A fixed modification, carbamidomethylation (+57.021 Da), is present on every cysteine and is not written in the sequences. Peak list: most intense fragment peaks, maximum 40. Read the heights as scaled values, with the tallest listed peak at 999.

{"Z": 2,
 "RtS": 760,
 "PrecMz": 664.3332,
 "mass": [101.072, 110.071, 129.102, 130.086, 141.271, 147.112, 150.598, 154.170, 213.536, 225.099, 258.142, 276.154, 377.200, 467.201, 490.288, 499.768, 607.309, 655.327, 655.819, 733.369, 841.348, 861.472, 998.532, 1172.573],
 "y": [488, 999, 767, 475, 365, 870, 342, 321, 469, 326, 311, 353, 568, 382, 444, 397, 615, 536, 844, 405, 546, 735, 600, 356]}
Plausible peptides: {"NSQHKQDLTEK": "secure, 99%"}
Modified residues: none
Monoisotopic mass: 1326.6528 Da
Mass error: -0.7 ppm
Cleavages seen: 8 of 10
Species: Mus musculus
Residues whose order the peaks leave open: S2-Q3, Q6-D7
Explained peaks:
  101.072 Q immonium
  110.071 H immonium
  129.102 y1-18
  130.086 y1-17
  147.112 y1
  258.142 y2-18
  276.154 y2
  377.200 y3
  467.201 b4
  490.288 y4
  499.768 y8^2
  607.309 y10^2
  655.327 precursor-18^2
  655.819 precursor-17^2
  733.369 y6
  861.472 y7
  998.532 y8

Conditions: The sample was sourced from Mus musculus. Sample details: genotype: wild type; material: bladder; extract: integral membrane fraction (carbonate-extracted); time: adult. Peptides were produced with trypsin as the protease.